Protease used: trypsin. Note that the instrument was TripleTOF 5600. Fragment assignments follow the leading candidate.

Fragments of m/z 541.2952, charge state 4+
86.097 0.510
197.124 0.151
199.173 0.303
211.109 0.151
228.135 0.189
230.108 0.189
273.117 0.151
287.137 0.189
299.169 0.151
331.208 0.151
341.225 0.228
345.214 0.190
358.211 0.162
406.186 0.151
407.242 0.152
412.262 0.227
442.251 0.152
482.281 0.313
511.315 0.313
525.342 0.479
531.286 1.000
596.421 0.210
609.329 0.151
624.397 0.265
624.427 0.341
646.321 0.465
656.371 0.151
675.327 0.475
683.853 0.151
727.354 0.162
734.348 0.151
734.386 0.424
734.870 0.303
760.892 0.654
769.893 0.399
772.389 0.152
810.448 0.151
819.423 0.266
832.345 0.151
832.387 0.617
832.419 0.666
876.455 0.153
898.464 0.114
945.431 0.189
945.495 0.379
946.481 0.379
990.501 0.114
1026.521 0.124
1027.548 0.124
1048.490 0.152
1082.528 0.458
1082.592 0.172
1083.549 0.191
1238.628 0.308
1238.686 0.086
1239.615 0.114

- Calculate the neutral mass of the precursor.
  2161.152 Da, where the mass equals 4 times (m/z − 1.00728).

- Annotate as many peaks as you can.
  531.29: y4 | 646.32: y5 +D | 832.39: y6 +W | 945.50: y7 +L | 1082.53: y8 +H | 1238.63: y10 +GV | 683.85: y11++ +Q | 769.89: y13++ +AT | 819.42: y14++ +V | 876.46: y15++ +N | 525.34: b5 | 624.40: b6 +V | 273.12: y2-NH3 | 675.33: y11-NH3++ | 760.89: y13-H2O++ | 228.14: internal-LN | 287.14: internal-TQG | 407.24: internal-GVHL | 86.10: L/I immonium

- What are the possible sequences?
  LALLNVATQGVHLWDLQDR
Probability correct: 0.99
Alternatives: -

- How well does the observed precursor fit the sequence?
  The calculated m/z comes out at 541.2984, for an error of -5.9 ppm.